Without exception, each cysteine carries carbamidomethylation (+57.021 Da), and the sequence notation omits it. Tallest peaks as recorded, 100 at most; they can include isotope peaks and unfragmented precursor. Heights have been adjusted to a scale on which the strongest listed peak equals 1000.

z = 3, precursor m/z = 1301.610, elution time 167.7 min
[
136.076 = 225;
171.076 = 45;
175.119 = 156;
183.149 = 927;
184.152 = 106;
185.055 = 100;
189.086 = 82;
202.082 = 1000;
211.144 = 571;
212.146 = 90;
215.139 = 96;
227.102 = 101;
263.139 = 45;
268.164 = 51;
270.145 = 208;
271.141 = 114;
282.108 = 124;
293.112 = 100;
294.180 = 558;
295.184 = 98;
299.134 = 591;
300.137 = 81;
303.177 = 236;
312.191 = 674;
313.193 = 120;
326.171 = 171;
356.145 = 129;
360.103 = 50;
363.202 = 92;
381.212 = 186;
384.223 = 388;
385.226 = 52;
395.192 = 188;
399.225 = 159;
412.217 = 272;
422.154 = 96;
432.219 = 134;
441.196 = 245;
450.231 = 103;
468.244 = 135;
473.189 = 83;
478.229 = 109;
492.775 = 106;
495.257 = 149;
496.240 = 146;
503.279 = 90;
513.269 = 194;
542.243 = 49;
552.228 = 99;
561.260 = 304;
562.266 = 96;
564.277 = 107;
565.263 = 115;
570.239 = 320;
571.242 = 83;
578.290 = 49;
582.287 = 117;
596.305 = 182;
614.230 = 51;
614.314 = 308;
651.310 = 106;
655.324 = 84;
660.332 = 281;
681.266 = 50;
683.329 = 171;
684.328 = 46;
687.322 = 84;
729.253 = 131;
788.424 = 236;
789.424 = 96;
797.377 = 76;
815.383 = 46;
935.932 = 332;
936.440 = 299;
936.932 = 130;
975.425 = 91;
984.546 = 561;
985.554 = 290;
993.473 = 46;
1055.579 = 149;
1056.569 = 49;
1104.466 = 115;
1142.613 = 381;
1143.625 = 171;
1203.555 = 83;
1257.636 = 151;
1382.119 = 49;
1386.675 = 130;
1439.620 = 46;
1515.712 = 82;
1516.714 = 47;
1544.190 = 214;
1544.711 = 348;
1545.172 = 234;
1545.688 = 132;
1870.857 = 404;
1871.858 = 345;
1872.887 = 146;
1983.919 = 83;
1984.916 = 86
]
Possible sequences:
1. SNPLTSSQPIDDEIYEELPEEEEDSAPVKVEEQR selected as M+1 [fairly high, 90%]
Modified residues: none; Elemental formula: C165H257N41O68; Calculated monoisotopic mass: 3900.7913 Da; Intensity explained: 81%; Bond coverage: 20 of 33; Observed mass: 3901.808 Da (M+1 peak)
Peaks accounted for: 136.076 imm. Y; 171.076 int(TS-H2O); 175.119 y1; 183.149 int(PL-CO); 184.152 int(PL-CO) M+1; 185.055 b2-NH3; 189.086 int(TS); 202.082 b2; 211.144 int(PL); 212.146 int(PL) M+1; 215.139 int(LT); 227.102 int(PE); 268.164 int(APV); 271.141 a3; 282.108 b3-NH3; 293.112 int(YE); 294.180 int(PLT-H2O); 295.184 int(PLT-H2O) M+1; 299.134 b3; 300.137 b3 M+1; 303.177 y2; 312.191 int(PLT); 313.193 int(PLT) M+1; 326.171 int(PID); 356.145 int(PEE); 360.103 int(DDE); 384.223 a4; 385.226 a4 M+1; 395.192 b4-NH3; 399.225 int(PLTS); 412.217 b4; 422.154 int(YEE); 432.219 y3; 441.196 int(PIDD); 473.189 int(IDDE); 492.775 y8++; 495.257 b5-H2O; 496.240 b5-NH3; 513.269 b5; 561.260 y4; 562.266 y4 M+1; 570.239 int(PIDDE); 571.242 int(PIDDE) M+1; 582.287 b6-H2O; 614.230 int(PEEEE); 614.314 int(PLTSSQ); 660.332 y5; 687.322 b7; 729.253 int(PEEEED); 788.424 y6; 789.424 y6 M+1; 797.377 b8-H2O; 815.383 b8; 935.932 y16++; 936.440 y16++ M+1; 984.546 y8; 985.554 y8 M+1; 1055.579 y9; 1142.613 y10; 1143.625 y10 M+1; 1257.636 y11; 1386.675 y12; 1515.712 y13; 1516.714 y13 M+1; 1544.190 y26++; 1870.857 y16; 1871.858 y16 M+1; 1983.919 y17; 1984.916 y17 M+1

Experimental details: The origin of the sample is Homo sapiens. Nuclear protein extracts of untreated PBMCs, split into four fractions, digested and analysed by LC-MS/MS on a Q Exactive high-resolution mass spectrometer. The sample: material: peripheral blood mononuclear cells; treatment: untreated control; extract: nuclear proteins; method: Q Exactive LC-MS/MS. The method of fragmentation was HCD.